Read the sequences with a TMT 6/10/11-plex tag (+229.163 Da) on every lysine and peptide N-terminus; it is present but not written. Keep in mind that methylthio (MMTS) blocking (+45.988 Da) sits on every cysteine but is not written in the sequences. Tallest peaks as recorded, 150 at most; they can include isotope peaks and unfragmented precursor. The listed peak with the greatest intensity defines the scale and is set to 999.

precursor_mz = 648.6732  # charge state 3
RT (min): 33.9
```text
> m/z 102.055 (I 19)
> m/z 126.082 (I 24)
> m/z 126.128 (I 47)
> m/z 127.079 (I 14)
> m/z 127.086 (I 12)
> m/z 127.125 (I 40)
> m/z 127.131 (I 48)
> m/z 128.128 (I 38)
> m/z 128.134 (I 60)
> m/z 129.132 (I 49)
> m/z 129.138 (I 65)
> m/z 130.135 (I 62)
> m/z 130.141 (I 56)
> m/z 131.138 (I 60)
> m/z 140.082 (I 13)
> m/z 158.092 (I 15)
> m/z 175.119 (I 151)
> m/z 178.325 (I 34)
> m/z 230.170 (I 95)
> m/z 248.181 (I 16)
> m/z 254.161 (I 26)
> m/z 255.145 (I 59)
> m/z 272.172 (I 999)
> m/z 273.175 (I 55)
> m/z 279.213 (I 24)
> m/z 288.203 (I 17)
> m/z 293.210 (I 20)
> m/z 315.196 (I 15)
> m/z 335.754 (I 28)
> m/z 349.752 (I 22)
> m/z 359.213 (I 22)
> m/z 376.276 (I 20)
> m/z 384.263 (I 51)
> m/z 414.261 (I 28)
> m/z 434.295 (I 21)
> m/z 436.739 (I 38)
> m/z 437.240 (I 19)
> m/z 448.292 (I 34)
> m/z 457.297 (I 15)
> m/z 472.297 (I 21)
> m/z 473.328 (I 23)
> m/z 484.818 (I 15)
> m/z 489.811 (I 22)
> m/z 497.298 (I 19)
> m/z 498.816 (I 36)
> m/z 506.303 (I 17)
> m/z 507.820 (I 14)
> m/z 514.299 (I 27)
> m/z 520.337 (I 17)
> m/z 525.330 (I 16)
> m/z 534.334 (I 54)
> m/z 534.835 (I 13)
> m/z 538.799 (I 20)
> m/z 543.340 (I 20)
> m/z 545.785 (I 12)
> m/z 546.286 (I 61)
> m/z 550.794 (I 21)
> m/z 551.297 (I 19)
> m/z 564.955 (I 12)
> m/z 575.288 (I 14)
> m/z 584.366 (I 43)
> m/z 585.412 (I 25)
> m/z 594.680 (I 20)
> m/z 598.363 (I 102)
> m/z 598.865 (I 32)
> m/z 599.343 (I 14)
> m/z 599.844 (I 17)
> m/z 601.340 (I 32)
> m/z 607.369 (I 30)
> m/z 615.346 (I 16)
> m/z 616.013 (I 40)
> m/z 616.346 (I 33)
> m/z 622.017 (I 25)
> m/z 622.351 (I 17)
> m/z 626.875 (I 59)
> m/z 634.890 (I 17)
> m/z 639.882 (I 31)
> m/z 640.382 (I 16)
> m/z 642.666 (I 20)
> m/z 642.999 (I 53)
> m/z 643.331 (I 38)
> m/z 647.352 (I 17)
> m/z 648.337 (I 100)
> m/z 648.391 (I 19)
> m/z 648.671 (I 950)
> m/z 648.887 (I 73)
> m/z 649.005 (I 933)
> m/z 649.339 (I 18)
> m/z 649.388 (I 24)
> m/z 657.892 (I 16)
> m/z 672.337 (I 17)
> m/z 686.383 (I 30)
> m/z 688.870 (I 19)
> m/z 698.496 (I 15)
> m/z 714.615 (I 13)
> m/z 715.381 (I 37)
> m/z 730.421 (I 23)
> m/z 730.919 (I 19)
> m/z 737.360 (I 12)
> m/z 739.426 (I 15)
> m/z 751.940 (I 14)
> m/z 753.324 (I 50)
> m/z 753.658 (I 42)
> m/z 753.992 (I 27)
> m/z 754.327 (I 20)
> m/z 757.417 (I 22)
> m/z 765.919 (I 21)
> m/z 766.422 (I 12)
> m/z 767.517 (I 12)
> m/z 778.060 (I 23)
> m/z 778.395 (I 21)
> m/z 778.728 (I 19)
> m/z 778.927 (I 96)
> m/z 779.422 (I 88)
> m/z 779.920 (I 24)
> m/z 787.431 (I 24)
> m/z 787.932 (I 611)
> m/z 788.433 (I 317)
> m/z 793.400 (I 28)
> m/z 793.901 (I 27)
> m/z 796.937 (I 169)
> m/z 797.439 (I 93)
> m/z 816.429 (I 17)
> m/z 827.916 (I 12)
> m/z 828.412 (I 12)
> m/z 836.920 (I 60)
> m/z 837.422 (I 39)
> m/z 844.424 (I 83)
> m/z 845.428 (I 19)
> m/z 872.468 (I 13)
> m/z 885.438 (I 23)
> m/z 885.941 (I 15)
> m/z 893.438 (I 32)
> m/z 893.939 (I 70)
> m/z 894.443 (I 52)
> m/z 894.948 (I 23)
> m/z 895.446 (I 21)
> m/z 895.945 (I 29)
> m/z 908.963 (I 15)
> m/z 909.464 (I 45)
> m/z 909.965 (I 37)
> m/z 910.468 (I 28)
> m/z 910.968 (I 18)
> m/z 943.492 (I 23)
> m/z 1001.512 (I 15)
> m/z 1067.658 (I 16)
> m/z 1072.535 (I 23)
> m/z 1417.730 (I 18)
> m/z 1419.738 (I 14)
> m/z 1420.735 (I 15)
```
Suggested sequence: ET(-h2o)GHVHPMSRELSPR, 55% / ETGHVHPMS(-h2o)RELSPR, 20%
The peaks do not settle the modification site.
Observed mass: 1942.998 Da
Matched peaks (first sequence): 175.119 = y1 +R; 272.172 = y2 +P; 472.297 = y4 +LS; 601.340 = y5 +E; 757.417 = y6 +R; 1072.535 = y9 +PMS; 359.213 = b1 +E; 872.468 = b6; 436.739 = b6++; 672.337 = b10++; 793.400 = b12++ +EL; 836.920 = b13++ +S; 885.438 = b14++ +P; 158.092 = y1-NH3; 254.161 = y2-H2O; 255.145 = y2-NH3; 739.426 = y6-H2O; 827.916 = b13-H2O++; 414.261 = a2; 642.666 = parent-H2O+++; 642.999 = parent-NH3+++; 648.671 = parent+++; 102.055 = Imm-E; 230.170 = cleaved tag; 126.128 = reporter; 127.125 = reporter; 127.131 = reporter; 128.128 = reporter; 128.134 = reporter; 129.132 = reporter; 129.138 = reporter; 130.135 = reporter; 130.141 = reporter; 131.138 = reporter; 273.175 = y2 13C; 437.240 = b6++ 13C; 643.331 = parent-NH3+++ 13C; 649.005 = parent+++ 13C; 649.339 = parent+++ 13C2; 793.901 = b12++ 13C; 828.412 = b13-H2O++ 13C; 837.422 = b13++ 13C; 885.941 = b14++ 13C

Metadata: Species sampled: Mus musculus. Recorded for this sample: strain: C57BL/6J; material: quadriceps muscle; extract: TiO2 phosphopeptide enrichment (acetyl-lysine flow-through); sex: male; mixed groups: young, aged, aged + Corylin, pooled reference. For digestion, trypsin was used. The measurements were made on Orbitrap Fusion Lumos.